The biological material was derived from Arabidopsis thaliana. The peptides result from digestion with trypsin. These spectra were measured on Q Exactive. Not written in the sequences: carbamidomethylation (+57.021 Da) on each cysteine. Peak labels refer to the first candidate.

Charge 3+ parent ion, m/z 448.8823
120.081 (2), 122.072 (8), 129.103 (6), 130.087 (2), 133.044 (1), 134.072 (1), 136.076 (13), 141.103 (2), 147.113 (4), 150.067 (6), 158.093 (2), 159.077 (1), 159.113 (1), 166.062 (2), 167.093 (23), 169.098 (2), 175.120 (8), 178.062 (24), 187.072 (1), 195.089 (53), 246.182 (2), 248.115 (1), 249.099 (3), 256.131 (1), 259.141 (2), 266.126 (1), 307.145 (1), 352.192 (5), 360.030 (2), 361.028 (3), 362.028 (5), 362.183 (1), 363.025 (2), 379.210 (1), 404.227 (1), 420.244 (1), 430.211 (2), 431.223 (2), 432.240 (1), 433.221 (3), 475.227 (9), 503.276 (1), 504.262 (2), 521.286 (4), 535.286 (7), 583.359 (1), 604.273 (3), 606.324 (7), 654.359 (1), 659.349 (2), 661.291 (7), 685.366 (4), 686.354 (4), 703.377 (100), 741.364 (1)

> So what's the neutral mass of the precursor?
Neutral mass = 3 × (m/z − 1.00728) = 1343.625 Da.

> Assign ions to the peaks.
175.120 → y1 +R
475.227 → y4 +GNE
604.273 → y5 +E
661.291 → y6 +G
266.126 → b2 +QH
379.210 → b3 +I
521.286 → b5 +AA
741.364 → b7 +YG
158.093 → y1-NH3
248.115 → b2-H2O
249.099 → b2-NH3
362.183 → b3-NH3
432.240 → b4-H2O
433.221 → b4-NH3
503.276 → b5-H2O
504.262 → b5-NH3
136.076 → imm(Y)

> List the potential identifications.
QHIAAYGEGNER
Match probability: 99%
Other candidates: -

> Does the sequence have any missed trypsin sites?
No site was missed.

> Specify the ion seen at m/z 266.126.
The signal at m/z 266.126 is annotated b2: the first 2 residues (QH), charge 1+.

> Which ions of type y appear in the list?
y1, y4, y5 and y6.